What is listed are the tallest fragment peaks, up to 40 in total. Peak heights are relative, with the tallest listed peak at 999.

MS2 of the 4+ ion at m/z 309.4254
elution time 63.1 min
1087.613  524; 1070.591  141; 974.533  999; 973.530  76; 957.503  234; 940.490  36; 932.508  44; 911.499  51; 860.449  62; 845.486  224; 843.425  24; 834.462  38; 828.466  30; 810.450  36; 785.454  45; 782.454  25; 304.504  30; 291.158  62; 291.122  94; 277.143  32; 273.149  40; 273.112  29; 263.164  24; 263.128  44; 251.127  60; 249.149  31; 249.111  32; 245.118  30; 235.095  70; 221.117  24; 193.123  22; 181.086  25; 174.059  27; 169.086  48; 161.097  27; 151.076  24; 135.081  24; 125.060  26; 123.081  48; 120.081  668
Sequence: FPRFRNREL
Posterior probability: 0.85
Alternatives: none in contention
Mods: none
Formula: C56H87N19O13
Calculated monoisotopic mass: 1233.6731 Da
Precursor mass error: -0.5 ppm
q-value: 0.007
Protein: Protein sel-1 homolog 3 (SEL1L3, Q68CR1)
Protein positions: 267-275
Species: Homo sapiens
Neutral mass: 1233.672 Da
Peak identities: {"974.53": "b7", "120.08": "imm. F", "1087.61": "y8", "957.50": "b7-NH3", "1070.59": "y8-NH3", "973.53": "y7-NH3", "834.46": "y6"}

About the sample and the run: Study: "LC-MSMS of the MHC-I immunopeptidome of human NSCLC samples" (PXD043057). Sampled organism(s): Homo sapiens. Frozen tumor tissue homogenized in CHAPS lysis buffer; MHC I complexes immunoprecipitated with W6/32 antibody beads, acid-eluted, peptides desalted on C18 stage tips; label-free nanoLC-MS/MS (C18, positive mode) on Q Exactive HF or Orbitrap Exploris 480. The sample: material: lung tumor tissue; clinical group: non-small cell lung carcinoma; extract: MHC class I immunoprecipitation (W6/32), eluted peptides. The peptides were not produced by a protease digestion step.